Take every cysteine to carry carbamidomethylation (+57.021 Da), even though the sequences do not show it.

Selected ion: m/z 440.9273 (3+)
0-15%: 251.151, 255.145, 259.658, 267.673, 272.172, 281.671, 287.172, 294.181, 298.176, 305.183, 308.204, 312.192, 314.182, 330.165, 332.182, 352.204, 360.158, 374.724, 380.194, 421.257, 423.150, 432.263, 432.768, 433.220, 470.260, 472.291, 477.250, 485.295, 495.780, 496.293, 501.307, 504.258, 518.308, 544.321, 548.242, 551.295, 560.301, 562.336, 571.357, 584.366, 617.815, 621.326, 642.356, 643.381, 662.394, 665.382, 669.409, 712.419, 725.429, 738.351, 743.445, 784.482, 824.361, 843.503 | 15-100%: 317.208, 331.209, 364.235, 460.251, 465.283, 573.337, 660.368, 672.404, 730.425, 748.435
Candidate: LIHTPVSLEVGR [0.99]
Mods: none; Calculated monoisotopic mass: 1319.7561 Da; Precursor mass error: +3.0 ppm; Neutral mass: 1319.760 Da
Peak labels:
int(IH) 251.151
b5++ 281.671
y5++ 287.172
int(TPV) 298.176
y3-NH3 314.182
int(SLE) 330.165
y3 331.209
b3 364.235
b7++ 374.724
y4 460.251
b4 465.283
b5-H2O 544.321
b5 562.336
y5 573.337
y6-H2O 642.356
y6 660.368
b7-H2O 730.425
b7 748.435
b8-H2O 843.503

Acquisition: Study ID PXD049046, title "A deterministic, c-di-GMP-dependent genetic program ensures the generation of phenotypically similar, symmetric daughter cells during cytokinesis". The biological source of the sample is Myxococcus xanthus. Sample details: material: cells; treatment: biotin 100 µM and cephalexin 35 µg/ml; time: 4 h; medium: 1% CTT liquid medium; extract: streptavidin enrichment of biotinylated proteins, on-bead tryptic digest. Digested with trypsin. The peptide ions were fragmented by HCD; the mass spectrometer was Orbitrap Exploris 480.